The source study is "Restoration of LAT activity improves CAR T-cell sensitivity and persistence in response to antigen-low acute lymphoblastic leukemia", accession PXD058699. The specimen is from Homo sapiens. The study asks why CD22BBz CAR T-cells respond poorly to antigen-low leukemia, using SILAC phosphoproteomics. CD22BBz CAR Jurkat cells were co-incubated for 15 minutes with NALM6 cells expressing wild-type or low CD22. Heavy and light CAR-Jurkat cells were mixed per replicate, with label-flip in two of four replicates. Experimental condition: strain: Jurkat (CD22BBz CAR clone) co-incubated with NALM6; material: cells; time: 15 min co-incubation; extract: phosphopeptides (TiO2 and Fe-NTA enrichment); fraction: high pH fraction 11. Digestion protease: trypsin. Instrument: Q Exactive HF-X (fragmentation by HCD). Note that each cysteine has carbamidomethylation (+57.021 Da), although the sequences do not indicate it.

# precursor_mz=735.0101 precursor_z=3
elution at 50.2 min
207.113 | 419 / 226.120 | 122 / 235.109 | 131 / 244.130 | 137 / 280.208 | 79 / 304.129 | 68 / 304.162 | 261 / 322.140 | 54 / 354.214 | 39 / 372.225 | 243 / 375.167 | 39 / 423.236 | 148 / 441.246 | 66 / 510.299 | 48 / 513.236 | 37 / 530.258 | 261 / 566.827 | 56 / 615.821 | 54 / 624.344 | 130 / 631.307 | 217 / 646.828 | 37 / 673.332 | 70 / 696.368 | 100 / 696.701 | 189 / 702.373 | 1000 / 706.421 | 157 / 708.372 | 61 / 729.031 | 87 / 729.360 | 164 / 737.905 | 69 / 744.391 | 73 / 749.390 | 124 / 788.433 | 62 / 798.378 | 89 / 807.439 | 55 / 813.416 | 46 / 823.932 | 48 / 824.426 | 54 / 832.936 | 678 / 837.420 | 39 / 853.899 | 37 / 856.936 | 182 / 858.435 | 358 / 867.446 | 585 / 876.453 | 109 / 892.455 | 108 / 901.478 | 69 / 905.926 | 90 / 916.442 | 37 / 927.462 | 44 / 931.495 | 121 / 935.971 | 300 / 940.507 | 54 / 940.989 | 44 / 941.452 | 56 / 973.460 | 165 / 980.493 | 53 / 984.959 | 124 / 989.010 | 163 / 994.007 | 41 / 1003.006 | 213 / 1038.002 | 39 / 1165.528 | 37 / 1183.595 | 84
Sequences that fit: {"SFSASQSTDR(+6)EGAS(ph)PVTEVR(+6)": 0.90}
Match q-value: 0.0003
Protein: Zinc finger and BTB domain-containing protein 21 (ZBTB21, Q9ULJ3)
Protein positions: 409-428
Protein's organism: Homo sapiens
Residues the ladder does not order: S1-F2, S5-Q6, S7-D9, R10-S14, P15-V16, T17-E18, V19-R20
Fragment matches: 207.113 = a2; 235.109 = b2; 280.208 = y2; 304.129 = b3-H2O; 322.140 = b3; 375.167 = b4-H2O; 510.299 = y4; 646.828 = y11²⁺; 706.421 = y6; 749.390 = y14-H3PO4²⁺; 798.378 = y14²⁺; 813.416 = y15-H3PO4²⁺; 853.899 = y15-NH3²⁺; 856.936 = y16-H3PO4²⁺; 892.455 = y17-H3PO4²⁺; 905.926 = y16²⁺; 935.971 = y18-H3PO4²⁺; 941.452 = y17²⁺; 984.959 = y18²⁺